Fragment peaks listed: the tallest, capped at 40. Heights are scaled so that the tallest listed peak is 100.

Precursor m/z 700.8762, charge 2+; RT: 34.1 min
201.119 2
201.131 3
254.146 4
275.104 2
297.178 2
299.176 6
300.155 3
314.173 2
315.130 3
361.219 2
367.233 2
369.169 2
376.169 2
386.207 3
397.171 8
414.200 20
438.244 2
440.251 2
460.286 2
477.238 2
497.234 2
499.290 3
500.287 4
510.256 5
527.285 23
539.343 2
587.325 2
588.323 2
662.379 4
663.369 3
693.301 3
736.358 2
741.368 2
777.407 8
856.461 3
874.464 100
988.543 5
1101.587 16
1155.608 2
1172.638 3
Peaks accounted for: y8 874.464; b5 527.285; b4 414.200; y10 1101.587; y7 777.407; b4-NH3 397.171; b5-NH3 510.256; y6 662.379; b3 300.155; y11 1172.638; a5 499.290; y8-H2O 856.461; y4 460.286; y11-NH3 1155.608; y3 361.219
Hits:
- DIANLPDTTVSVR 99%
Calculated mass: 1399.7307 Da
Explained intensity: 75%
Bond coverage: 8 of 12
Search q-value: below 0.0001
Protein: Cobaltochelatase subunit CobS (BruAb1_1997, Q57AN5)
Residues: 7-19
Measured neutral mass: 1399.738 Da
Residues whose order the peaks leave open: D1-I2, S11-R13

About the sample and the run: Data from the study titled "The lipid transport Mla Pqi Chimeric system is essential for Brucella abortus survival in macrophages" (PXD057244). The sample derives from Brucella abortus. Proteolytic enzyme: trypsin. Measured on timsTOF Pro.